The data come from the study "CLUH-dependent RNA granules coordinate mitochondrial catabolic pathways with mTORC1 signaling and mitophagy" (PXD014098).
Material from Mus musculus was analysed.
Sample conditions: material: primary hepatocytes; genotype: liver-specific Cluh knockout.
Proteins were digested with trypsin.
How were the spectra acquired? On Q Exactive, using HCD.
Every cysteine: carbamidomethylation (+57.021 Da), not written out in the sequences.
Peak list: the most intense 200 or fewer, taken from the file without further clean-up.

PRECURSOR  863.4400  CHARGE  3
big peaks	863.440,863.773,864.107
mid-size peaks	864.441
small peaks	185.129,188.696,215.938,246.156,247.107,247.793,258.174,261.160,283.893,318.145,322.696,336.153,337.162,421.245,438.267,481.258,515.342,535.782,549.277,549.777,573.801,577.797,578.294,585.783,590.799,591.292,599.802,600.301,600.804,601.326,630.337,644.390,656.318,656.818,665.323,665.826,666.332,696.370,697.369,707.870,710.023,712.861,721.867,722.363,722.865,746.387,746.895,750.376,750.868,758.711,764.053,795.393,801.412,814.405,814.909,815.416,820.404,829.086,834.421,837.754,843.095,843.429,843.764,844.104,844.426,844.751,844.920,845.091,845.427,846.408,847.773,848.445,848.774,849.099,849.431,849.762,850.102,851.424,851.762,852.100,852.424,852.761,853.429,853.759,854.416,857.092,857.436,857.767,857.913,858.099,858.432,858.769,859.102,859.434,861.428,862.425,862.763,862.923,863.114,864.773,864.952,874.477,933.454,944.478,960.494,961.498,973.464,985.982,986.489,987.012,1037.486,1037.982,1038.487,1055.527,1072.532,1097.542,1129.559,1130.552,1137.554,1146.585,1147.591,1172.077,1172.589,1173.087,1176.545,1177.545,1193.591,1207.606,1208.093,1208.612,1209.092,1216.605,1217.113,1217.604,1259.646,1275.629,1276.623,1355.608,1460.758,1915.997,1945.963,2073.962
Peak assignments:
246.156  y2 +AR
515.342  y4 +IR
258.174  y4^2+
644.390  y5 +E
322.696  y5^2+
874.477  y7 +TE
481.258  y8^2+ +S
1146.585  y10 +GQ
573.801  y10^2+
630.337  y11^2+ +L
746.387  y13^2+ +TM
985.982  y17^2+
764.053  y19^3+ +YR
861.428  b7
960.494  b8 +V
1097.542  b9 +H
549.277  b9^2+
599.802  b10^2+ +T
665.323  b11^2+ +M
721.867  b12^2+ +L
750.376  b13^2+ +G
814.405  b14^2+ +Q
857.913  b15^2+ +S
2073.962  b18 +TEE
1037.486  b18^2+
1172.077  b20^2+ +IR
1207.606  b21^2+ +A
944.478  y8-17
1072.532  y9-17
1129.559  y10-17
1055.527  y18-17^2+
590.799  b10-18^2+
591.292  b10-17^2+
656.318  b11-18^2+
656.818  b11-17^2+
712.861  b12-18^2+
857.436  precursor-18^3+
857.767  precursor-17^3+
863.440  precursor^3+
549.777  b9^2+ 13C
600.301  b10^2+ 13C
600.804  b10^2+ 13C2
665.826  b11^2+ 13C
666.332  b11^2+ 13C2
722.363  b12^2+ 13C
722.865  b12^2+ 13C2
746.895  y13^2+ 13C
814.909  b14^2+ 13C
815.416  b14^2+ 13C2
858.099  precursor-17^3+ 13C
858.432  precursor-17^3+ 13C2
858.769  precursor-17^3+ 13C3
862.425  b7 13C
863.773  precursor^3+ 13C
864.107  precursor^3+ 13C2
864.441  precursor^3+ 13C3
961.498  b8 13C
986.489  y17^2+ 13C
1037.982  b18^2+ 13C
1038.487  b18^2+ 13C2
1147.591  y10 13C
1172.589  b20^2+ 13C
1173.087  b20^2+ 13C2
Best hit: LGQYRNEVHTMLGQSTEEIRAR
Confidence: 99%
Modified residues: none; Monoisotopic mass: 2587.2925 Da; Mass error: +2.2 ppm; Intensity explained: 92%; Bond coverage: 15 of 21; Protein match: Apolipoprotein E (Apoe, P08226); Residues: 125-146; Organism: Mus musculus; Measured neutral mass: 2587.298 Da; Stretches of unproven order: L1-Q3, Y4-R5, N6-E7, T16-E17, I19-R20